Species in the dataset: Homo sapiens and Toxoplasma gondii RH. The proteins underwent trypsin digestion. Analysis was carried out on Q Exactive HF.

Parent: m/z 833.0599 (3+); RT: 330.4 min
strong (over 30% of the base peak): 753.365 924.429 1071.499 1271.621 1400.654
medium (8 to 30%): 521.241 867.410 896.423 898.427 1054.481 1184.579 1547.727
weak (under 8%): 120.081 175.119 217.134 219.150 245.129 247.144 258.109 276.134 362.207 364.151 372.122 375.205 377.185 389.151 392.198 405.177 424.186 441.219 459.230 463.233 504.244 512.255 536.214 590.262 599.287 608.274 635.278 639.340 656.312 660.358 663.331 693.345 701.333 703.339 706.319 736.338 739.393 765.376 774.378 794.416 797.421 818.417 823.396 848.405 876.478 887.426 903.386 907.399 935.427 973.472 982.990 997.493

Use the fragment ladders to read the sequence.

The precursor ion (m/z 833.0599, charge 3+) has a neutral mass of 2496.158 Da.

y ladder, starting at 19.018 for water plus a proton, read from the C-terminus:
y1 175.119: +156.101 = R
y3 441.219: +266.100 = a gap that could be E + H
y4 512.255: +71.036 = A
y5 599.287: +87.032 = S
y6 656.312: +57.025 = G
y7 753.365: +97.053 = P
y8 867.410: +114.045 = N
y9 924.429: +57.019 = G
y10 1071.499: +147.070 = F
y11 1184.579: +113.080 = L/I
y12 1271.621: +87.042 = S
y13 1400.654: +129.033 = E
y14 1547.727: +147.073 = F
MH+ minus the last y ion: 949.44 = an open gap

From a start of one proton (1.007), the b ions read from the N-terminal end:
b2 247.144: +246.137 = a gap that could be F + V
b3 375.205: +128.061 = Q
b4 504.244: +129.039 = E
b5 635.278: +131.034 = M
b6 706.319: +71.041 = A

b 706.319 plus y 1547.727 differs from the neutral mass plus two protons by 244.13 = a gap that could be F + P, or L/I + M

These steps get as far as <246.137>QEMA<244.13>FESLFGNPGSA<266.100>R, leaving the gaps open. Any L could be I.

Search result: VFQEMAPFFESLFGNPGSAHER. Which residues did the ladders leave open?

246.137 = VF (calculated 246.137)
244.13 = PF (calculated 244.121)
266.100 = HE (calculated 266.102)
Total: 2496.153 Da calculated, 2496.158 Da from the precursor.

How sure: very strong, 99%
Explained peaks: 1071.499 [y10+], 924.429 [y9+], 753.365 [y7+], 1271.621 [y12+], 1400.654 [y13+], 867.410 [y8+], 1547.727 [y14+], 1184.579 [y11+], 896.423 [y16++], 1054.481 [y10-NH3+], 521.241 [PFFE internal], 736.338 [y7-NH3+], 887.426 [y16-H2O++], 656.312 [y6+], 706.319 [b6+], 608.274 [PFFES internal], 120.081 [imm(F)], 907.399 [y9-NH3+], 377.185 [y7++], 219.150 [a2+], 512.255 [y4+], 276.134 [FQ internal], 392.198 [PFF internal], 774.378 [y14++], 599.287 [y5+], 504.244 [b4+], 258.109 [QE internal], 441.219 [y3+], 375.205 [b3+], 245.129 [PF internal], 217.134 [PF-CO internal], 405.177 [FQE internal], 463.233 [APFF internal], 389.151 [QEM internal], 247.144 [b2+], 635.278 [b5+], 175.119 [y1+], 536.214 [FQEM internal], 424.186 [FFE internal], 364.151 [FES internal]